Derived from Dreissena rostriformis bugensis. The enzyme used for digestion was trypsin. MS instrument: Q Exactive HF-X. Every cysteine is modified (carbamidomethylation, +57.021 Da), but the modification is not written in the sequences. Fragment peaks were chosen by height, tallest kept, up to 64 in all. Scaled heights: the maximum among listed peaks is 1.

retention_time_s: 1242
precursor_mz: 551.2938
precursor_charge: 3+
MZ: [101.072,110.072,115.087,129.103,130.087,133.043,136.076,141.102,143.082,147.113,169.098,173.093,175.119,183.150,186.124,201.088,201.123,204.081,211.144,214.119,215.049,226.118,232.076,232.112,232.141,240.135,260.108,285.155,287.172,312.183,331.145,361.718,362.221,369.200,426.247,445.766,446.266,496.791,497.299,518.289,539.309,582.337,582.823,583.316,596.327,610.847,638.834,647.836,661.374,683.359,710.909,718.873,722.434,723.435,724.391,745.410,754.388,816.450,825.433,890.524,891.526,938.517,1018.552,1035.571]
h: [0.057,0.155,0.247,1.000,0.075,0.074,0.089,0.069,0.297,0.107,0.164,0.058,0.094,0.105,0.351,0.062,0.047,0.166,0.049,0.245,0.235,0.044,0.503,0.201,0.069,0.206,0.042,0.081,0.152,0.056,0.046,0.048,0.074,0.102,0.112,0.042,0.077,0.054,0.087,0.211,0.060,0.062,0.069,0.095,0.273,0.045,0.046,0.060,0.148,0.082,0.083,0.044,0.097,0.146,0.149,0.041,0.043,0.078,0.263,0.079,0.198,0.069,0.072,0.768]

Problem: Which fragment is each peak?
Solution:
m/z 175.119: y1 +R
m/z 232.141: y2 +G
m/z 369.200: y3 +H
m/z 539.309: y5 +GI
m/z 596.327: y6 +G
m/z 724.391: y7 +Q
m/z 825.433: y8 +T
m/z 938.517: y9 +I
m/z 1035.571: y10 +P
m/z 518.289: y10(2+)
m/z 582.337: y11(2+) +K
m/z 610.847: y12(2+) +G
m/z 661.374: y13(2+) +T
m/z 710.909: y14(2+) +V
m/z 232.076: b2 +AC
m/z 331.145: b3 +V
m/z 1018.552: y10-NH3
m/z 204.081: a2
m/z 287.172: int(TGK)
m/z 101.072: imm(Q)
m/z 110.072: imm(H)
m/z 133.043: imm(C(cam))

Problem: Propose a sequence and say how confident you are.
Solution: ACVTGKPITQGGIHGR
Confidence in the match: 99%
Alternatives: nothing close

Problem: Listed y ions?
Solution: y1, y2, y3, y5, y6, y7, y8, y9, y10, y11, y12, y13 and y14.

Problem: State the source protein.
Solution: glutamate dehydrogenase [NAD(P)(+)] (DPMN_024306, A0A9D4LPJ0, Dreissena polymorpha), residues 238 to 253.